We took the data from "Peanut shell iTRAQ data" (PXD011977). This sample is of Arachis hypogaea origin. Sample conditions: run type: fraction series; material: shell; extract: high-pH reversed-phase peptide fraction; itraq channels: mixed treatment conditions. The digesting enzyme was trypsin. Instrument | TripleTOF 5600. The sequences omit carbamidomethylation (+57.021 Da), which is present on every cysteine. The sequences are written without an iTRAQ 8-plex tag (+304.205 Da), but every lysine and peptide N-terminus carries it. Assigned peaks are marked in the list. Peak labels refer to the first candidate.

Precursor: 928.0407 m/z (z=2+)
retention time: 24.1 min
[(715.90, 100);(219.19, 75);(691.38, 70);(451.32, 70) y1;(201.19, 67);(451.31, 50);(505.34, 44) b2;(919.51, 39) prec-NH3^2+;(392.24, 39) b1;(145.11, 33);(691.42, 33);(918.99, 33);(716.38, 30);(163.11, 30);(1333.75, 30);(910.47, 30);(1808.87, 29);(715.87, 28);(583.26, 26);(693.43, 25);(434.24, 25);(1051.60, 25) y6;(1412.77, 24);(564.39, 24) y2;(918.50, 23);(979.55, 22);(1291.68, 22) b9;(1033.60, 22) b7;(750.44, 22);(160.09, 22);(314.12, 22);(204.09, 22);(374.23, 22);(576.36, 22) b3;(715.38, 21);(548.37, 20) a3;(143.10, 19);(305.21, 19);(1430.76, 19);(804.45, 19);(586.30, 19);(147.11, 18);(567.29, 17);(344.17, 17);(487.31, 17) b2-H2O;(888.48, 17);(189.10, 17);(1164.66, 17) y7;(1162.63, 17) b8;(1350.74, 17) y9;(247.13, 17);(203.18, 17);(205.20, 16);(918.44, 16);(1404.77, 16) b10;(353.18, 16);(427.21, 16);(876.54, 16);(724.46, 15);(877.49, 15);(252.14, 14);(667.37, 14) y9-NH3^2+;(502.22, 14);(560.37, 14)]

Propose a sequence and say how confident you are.
SLADITQEEIK (confidence 0.99)

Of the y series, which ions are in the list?
y1, y2, y6, y7 and y9.

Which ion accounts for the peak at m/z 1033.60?
The identity of the m/z 1033.60 peak is b7: the first 7 residues (SLADITQ), charge 1+.

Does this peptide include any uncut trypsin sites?
No site was missed.